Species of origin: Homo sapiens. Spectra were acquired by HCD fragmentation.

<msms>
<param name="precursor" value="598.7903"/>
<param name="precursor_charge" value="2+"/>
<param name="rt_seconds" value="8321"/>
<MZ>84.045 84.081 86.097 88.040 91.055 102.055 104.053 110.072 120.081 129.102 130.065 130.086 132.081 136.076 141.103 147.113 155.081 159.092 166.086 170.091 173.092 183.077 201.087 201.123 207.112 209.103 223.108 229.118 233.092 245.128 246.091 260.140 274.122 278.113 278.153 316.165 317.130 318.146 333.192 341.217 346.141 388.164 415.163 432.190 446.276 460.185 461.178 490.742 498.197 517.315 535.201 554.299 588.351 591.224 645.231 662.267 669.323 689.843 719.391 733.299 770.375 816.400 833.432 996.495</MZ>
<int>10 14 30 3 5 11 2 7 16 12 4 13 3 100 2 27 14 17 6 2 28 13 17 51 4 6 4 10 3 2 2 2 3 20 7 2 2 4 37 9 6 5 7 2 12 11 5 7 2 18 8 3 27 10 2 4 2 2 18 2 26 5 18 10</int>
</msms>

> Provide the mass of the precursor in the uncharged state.
1195.566 Da, the result of (m/z minus 1.00728) times 2.

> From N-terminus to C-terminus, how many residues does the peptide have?
10 amino acid residues.

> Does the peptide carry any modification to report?
Nope.

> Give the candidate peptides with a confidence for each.
- EAYNMAALWK, high

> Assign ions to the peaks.
84.05 E-18 immonium, 84.08 K-17 immonium, 86.10 L/I immonium, 102.06 a1, 104.05 M immonium, 129.10 y1-18, 130.09 y1-17, 136.08 Y immonium, 147.11 y1, 159.09 W immonium, 173.09 a2, 183.08 b2-18, 201.09 b2, 246.09 internal NM, 274.12 internal MAA, 278.11 internal YN, 316.17 y2-17, 317.13 internal NMA, 333.19 y2, 346.14 b3-18, 388.16 internal NMAA, 446.28 y3, 460.19 b4-18, 517.32 y4, 588.35 y5, 591.22 b5-18, 662.27 b6-18, 719.39 y6, 733.30 b7-18, 816.40 y7-17, 833.43 y7, 996.50 y8

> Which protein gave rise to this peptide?
Pyruvate dehydrogenase E1 component subunit alpha, somatic form, mitochondrial (PDHA1, P08559), residues 206 to 215.